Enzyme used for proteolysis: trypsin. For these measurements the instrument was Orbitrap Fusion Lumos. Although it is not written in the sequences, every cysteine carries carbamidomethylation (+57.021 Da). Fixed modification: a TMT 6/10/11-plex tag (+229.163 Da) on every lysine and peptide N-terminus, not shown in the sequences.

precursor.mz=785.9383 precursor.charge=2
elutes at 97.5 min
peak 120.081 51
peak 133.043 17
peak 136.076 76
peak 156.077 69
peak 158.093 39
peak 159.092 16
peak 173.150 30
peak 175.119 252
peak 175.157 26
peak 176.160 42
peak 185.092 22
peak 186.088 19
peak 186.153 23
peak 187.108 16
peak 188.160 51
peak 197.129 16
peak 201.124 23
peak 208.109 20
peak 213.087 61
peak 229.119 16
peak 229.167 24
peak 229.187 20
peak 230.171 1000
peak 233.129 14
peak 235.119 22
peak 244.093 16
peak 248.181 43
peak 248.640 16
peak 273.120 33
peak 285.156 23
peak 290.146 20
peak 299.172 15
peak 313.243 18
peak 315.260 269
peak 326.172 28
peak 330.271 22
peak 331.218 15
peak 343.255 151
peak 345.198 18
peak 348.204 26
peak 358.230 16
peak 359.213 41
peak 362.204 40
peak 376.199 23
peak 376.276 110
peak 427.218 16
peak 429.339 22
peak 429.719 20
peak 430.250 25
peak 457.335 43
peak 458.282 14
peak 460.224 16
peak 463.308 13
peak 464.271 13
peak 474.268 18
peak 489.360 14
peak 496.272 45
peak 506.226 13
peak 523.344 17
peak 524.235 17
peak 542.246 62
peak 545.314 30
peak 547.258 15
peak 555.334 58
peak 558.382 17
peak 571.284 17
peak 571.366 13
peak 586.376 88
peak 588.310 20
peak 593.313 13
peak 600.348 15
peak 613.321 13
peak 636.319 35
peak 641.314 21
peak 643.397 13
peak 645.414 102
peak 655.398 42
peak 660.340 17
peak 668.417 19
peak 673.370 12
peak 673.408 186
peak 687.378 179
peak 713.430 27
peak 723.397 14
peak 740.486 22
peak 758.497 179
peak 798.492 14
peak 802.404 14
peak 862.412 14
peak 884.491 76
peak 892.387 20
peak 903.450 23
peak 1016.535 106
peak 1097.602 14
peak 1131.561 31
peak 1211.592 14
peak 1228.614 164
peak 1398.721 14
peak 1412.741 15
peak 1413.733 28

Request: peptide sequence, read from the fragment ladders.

The neutral mass of the precursor (m/z 785.9383, 2+) is 1569.862 Da.

Reading the y ions from the C-terminus, with water plus a proton (19.018) as the start:
y1 175.119: +156.101 = R
y2 290.146: +115.027 = D
y4 474.268: +184.122 = tentatively A + L/I, order unknown
y5 588.310: +114.042 = N
y6 687.378: +99.068 = V
y7 802.404: +115.026 = D
y8 903.450: +101.046 = T
y9 1016.535: +113.085 = L/I
y10 1131.561: +115.026 = D
y11 1228.614: +97.053 = P
Last y ion to MH+: 342.26 = L/I with the terminal +229.16

b series from the N-terminal end, starting value H+ (1.007):
b1 343.255: +342.248 = L/I with the terminal +229.16
b3 555.334: +212.079 = tentatively D + P, order unknown
b4 668.417: +113.083 = L/I
b6 884.491: +216.074 = tentatively D + T, or E + S, order unknown
b8 1097.602: +213.111 = tentatively G + R, or N + V, order unknown

These singly charged ions give only part of the sequence: LPDLTDVN[184.122]DR. Leu and Ile weigh the same, so both are written L.

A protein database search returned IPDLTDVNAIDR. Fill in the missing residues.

AI weighs 184.121, for the gap of 184.122.
The peptide's calculated mass is 1569.857 Da.

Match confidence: confident
Ion assignments: 158.09 y1-NH3, 175.12 y1, 230.17 tag ion, 273.12 y2-NH3, 285.16 int VNA, 290.15 y2, 299.17 int NAI, 315.26 a1, 326.17 int PDL, 343.26 b1, 427.22 int PDLT, 474.27 y4, 542.25 int PDLTD, 555.33 b3, 571.28 y5-NH3, 588.31 y5, 641.31 int PDLTDV, 668.42 b4, 687.38 y6, 802.40 y7, 884.49 b6, 903.45 y8, 1016.54 y9, 1097.60 b8, 1131.56 y10, 1211.59 y11-NH3, 1228.61 y11